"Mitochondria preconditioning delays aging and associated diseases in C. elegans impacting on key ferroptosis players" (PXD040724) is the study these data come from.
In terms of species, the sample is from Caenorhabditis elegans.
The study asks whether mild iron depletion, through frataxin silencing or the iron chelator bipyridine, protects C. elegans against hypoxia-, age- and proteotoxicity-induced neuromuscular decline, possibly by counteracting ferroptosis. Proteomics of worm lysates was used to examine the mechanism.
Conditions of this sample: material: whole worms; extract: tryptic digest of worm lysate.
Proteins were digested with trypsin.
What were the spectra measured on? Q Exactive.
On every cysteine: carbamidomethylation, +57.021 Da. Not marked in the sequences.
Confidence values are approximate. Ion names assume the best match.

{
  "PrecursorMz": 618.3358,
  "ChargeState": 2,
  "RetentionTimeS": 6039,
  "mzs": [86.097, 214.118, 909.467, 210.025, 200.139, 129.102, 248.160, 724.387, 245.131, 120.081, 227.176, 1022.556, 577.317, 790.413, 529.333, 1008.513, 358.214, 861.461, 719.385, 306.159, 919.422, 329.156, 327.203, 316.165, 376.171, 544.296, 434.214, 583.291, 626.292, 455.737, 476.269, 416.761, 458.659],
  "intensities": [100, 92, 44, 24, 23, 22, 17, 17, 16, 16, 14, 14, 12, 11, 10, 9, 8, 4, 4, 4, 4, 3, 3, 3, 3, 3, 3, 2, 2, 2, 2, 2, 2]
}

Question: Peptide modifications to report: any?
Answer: No.

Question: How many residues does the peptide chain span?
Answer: Peptide length = 11 residues.

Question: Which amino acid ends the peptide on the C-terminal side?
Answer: K, lysine.

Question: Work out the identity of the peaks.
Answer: 248.160: y_2 +TK | 476.269: y_4 +LD | 577.317: y_5 +T | 724.387: y_6 +F | 909.467: y_8 +GQ | 1022.556: y_9 +I | 214.118: b_2 +VN | 327.203: b_3 +I | 129.102: y_1-18 | 86.097: L/I immonium | 120.081: F immonium

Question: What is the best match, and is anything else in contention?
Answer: VNIGQFTLDTK (prob. 0.99)

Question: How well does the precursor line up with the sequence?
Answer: Referenced to the computed m/z of 618.3352, the error is +1.0 ppm.

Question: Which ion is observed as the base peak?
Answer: The identity of the m/z 86.097 peak is L/I immonium: the immonium ion of leucine or isoleucine.

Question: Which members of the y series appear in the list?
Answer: y2, y4, y5, y6, y8 and y9.

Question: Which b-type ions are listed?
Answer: b2 and b3.